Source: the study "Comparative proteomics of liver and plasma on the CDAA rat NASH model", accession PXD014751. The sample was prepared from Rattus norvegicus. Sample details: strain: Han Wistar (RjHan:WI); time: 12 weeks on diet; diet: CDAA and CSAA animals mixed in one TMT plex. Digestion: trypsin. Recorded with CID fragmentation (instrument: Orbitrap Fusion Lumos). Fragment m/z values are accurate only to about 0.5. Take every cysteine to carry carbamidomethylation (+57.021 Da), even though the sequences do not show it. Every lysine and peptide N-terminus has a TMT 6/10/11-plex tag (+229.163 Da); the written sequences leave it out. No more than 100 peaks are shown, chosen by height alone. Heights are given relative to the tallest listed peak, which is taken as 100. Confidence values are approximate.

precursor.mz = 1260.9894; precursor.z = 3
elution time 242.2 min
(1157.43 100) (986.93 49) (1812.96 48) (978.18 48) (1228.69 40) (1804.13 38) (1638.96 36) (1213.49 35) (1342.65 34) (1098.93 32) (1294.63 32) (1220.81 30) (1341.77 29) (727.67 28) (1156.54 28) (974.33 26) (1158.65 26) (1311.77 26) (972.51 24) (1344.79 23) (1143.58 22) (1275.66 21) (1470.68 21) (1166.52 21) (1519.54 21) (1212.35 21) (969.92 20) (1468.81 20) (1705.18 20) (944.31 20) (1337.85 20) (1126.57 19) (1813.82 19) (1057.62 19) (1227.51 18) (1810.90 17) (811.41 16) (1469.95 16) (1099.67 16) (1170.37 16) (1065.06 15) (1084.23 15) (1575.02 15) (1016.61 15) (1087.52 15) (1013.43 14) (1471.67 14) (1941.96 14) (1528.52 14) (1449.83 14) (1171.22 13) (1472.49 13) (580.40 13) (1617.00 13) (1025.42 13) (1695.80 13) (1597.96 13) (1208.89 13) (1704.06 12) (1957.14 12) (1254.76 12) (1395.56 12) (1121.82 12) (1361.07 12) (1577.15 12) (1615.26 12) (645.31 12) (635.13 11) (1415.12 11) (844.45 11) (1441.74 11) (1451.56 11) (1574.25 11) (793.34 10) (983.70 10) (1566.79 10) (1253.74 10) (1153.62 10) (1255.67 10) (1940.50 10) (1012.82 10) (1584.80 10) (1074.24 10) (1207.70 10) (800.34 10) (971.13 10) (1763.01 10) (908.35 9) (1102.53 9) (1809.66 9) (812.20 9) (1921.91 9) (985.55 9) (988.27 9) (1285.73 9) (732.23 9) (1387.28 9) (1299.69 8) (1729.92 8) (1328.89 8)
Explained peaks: 580.40: y3 +GFK | 727.67: y4 +F | 985.55: y6 +EE | 1098.93: y7 +L | 1254.76: y9 +GV | 1468.81: y11 +VD | 1084.23: y15++ | 1156.54: y17++ +GS | 1220.81: y18++ +E | 1574.25: y24++ | 986.93: b13++ | 1157.43: b16++ +PED | 1342.65: b20++ | 1597.96: b12-NH3 | 1099.67: b7 or b15++ | 1341.77: b9 or y20++ | 1255.67: y9 isotope | 1469.95: y11 isotope
Proposed peptide: YNQGFFLLEEGSKPEDVDGVLEEFGFK - firm
Mods: only the fixed ones | Elemental formula: C167[13C]12H265N34[15N]3O52 | Error: -2.1 ppm | Cleavages seen: 11 of 26 | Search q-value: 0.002 | Source protein: Peroxisomal bifunctional enzyme (Ehhadh, P07896) | Position in protein: 488-514 | Measured neutral mass: 3779.946 Da | Peptide ends: one end was not made by the enzyme | Order not shown by the fragments: Y1-Q3, G4-E9, G11-S12, P14-D16, V17-D18, G19-V20, G25-K27